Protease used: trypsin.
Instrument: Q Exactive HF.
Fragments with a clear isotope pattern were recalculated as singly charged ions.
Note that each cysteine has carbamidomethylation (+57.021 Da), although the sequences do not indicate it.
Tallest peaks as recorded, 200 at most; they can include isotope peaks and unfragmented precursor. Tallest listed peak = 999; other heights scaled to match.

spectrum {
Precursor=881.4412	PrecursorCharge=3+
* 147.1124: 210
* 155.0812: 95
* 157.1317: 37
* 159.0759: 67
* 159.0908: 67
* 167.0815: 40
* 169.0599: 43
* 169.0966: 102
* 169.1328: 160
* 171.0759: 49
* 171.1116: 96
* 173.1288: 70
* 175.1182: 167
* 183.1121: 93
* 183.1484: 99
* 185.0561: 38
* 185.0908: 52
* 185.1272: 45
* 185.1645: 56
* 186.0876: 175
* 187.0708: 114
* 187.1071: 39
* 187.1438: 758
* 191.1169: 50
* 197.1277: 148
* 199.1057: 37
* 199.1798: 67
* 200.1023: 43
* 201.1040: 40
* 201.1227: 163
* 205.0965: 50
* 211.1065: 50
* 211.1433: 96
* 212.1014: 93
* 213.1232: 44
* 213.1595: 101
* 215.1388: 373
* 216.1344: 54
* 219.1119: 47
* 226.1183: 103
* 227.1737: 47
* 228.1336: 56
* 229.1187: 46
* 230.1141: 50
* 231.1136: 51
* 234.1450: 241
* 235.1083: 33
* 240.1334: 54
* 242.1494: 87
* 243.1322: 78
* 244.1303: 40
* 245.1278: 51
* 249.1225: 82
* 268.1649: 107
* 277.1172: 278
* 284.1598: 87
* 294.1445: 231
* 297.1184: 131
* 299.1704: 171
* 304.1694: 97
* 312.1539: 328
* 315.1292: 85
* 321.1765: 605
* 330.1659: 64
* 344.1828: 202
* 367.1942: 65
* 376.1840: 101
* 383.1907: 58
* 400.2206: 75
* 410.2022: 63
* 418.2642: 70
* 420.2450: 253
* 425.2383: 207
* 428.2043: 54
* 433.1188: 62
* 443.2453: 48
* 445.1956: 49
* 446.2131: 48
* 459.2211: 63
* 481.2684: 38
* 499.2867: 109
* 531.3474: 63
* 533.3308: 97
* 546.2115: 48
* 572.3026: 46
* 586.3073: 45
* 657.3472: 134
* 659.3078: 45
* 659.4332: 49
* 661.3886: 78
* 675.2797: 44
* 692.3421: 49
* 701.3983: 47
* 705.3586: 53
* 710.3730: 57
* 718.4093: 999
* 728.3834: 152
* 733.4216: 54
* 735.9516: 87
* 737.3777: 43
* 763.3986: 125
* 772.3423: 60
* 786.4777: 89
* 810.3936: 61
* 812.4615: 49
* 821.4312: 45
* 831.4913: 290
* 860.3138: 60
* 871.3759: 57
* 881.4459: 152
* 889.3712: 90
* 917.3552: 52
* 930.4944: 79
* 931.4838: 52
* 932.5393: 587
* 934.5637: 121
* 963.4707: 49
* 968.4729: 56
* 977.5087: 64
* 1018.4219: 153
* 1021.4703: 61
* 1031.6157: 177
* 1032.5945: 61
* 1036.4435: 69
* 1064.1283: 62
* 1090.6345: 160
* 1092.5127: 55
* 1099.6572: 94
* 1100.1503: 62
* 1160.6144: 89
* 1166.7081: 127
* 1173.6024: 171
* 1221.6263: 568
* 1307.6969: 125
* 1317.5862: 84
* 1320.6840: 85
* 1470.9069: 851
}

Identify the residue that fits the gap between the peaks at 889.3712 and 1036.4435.
The two peaks differ by 147.0723; this matches phenylalanine (F), residue mass 147.0684.

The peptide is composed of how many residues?
Peptide length = 24 residues.

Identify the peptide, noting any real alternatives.
TIELSDDDFLGEFEVTLGQIVSSK
Reliability: 0.99
Alternative assignments: none in contention

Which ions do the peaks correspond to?
y1+ 147.1124, a2+ 187.1438, b2-H2O+ 197.1277, b2+ 215.1388, y2-H2O+ 216.1344, y2+ 234.1450, internal-LGQ 299.1704, internal-ELS-H2O 312.1539, y3+ 321.1765, internal-ELS 330.1659, b3+ 344.1828, internal-DFL 376.1840, internal-TLGQ 400.2206, y4+ 420.2450, internal-SDDD 433.1188, internal-ELSD 445.1956, y5+ 533.3308, y6+ 661.3886, y13-NH3++ 710.3730, y7+ 718.4093, y8+ 831.4913, b8-H2O+ 871.3759, prec+++ 881.4459, b8+ 889.3712, y9+ 932.5393, y10+ 1031.6157, b9+ 1036.4435, b12-H2O+ 1317.5862

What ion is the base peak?
You are looking at y7+ at m/z 718.4093, which corresponds to the last 7 residues (GQIVSSK), charge 1+.

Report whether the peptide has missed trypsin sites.
No.

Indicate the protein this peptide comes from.
Copine-3 (Cpne3, G3I9G3), residues 86 to 109.

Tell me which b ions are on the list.
b2, b3, b8 and b9.